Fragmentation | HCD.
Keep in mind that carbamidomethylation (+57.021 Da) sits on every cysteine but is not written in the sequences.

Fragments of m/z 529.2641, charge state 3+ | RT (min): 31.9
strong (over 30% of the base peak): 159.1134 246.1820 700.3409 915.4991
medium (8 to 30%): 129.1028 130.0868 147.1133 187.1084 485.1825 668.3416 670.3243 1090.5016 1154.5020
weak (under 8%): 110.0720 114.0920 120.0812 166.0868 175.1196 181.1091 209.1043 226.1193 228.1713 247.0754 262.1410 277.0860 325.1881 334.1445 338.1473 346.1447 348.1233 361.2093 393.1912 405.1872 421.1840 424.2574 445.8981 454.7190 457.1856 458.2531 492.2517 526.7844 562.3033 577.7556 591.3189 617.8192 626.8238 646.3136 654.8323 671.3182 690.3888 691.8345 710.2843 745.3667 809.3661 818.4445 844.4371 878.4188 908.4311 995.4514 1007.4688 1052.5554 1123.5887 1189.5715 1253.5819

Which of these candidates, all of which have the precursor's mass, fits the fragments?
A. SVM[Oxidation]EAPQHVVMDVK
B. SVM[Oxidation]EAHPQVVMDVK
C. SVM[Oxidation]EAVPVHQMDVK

(B)

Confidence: confident, 99%
Labelled peaks: 110.0720 -> Imm-H; 129.1028 -> y(1)-H2O; 130.0868 -> y(1)-NH3; 147.1133 -> y(1); 159.1134 -> a(2); 181.1091 -> y(3)²⁺; 187.1084 -> b(2); 209.1043 -> int. AH; 226.1193 -> int. PQ; 228.1713 -> y(2)-H2O; 246.1820 -> y(2); 247.0754 -> int. MD; 277.0860 -> int. M[Oxidation]E; 325.1881 -> int. PQV; 334.1445 -> b(3); 338.1473 -> int. EAH; 346.1447 -> int. VMD; 348.1233 -> int. M[Oxidation]EA; 361.2093 -> y(3); 424.2574 -> int. PQVV; 458.2531 -> y(8)²⁺; 485.1825 -> int. M[Oxidation]EAH; 492.2517 -> y(4); 526.7844 -> y(9)²⁺; 562.3033 -> y(10)²⁺; 591.3189 -> y(5); 617.8192 -> y(11)-H2O²⁺; 626.8238 -> y(11)²⁺; 668.3416 -> y(12)-CH4SO²⁺; 670.3243 -> int. PQVVMD; 690.3888 -> y(6); 691.8345 -> y(12)-NH3²⁺; 700.3409 -> y(12)²⁺; 818.4445 -> y(7); 915.4991 -> y(8); 1052.5554 -> y(9); 1123.5887 -> y(10)